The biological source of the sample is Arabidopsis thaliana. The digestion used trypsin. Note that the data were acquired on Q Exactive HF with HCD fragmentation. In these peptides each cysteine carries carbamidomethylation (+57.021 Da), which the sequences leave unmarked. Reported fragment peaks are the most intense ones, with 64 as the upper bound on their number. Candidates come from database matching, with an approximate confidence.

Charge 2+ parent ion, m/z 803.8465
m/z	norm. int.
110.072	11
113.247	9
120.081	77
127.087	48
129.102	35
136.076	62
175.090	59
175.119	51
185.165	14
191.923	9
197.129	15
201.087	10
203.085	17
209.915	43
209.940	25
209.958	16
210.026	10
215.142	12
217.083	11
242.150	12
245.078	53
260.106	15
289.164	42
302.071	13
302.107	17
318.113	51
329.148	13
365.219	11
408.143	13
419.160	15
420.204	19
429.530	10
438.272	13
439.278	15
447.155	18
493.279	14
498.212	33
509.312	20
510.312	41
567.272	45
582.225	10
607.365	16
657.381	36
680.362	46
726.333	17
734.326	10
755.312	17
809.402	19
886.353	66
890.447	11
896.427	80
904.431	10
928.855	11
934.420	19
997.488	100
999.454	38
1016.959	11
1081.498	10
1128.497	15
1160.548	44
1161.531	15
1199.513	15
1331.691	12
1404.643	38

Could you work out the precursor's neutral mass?
From (m/z − 1.00728) × 2 we get 1605.678 Da.

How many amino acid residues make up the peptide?
Number of residues: 14.

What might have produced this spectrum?
AMDEYTSEIFMGGR [99%]

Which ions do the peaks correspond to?
- y1, 175.12
- y3, 289.16
- y4, 420.20
- y5, 567.27
- y6, 680.36
- y7, 809.40
- y8, 896.43
- y9, 997.49
- y10, 1160.55
- b2, 203.09
- b3, 318.11
- b4, 447.16
- a2, 175.09
- a4, 419.16
- int SE, 217.08
- int DE, 245.08
- int DEY, 408.14
- immonium F, 120.08
- immonium Y, 136.08

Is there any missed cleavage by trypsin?
None were missed.

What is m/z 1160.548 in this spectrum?
Ion: y10. m/z: 1160.548. Corresponds to the last 10 residues (YTSEIFMGGR), charge 1+.

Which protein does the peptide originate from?
Inositol-3-phosphate synthase isozyme 2 (IPS2, Q38862), residues 398 to 411 (not unique: other genes encoding it, 3).

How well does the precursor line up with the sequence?
The m/z should be 803.8474 in theory, so the error is -1.2 ppm.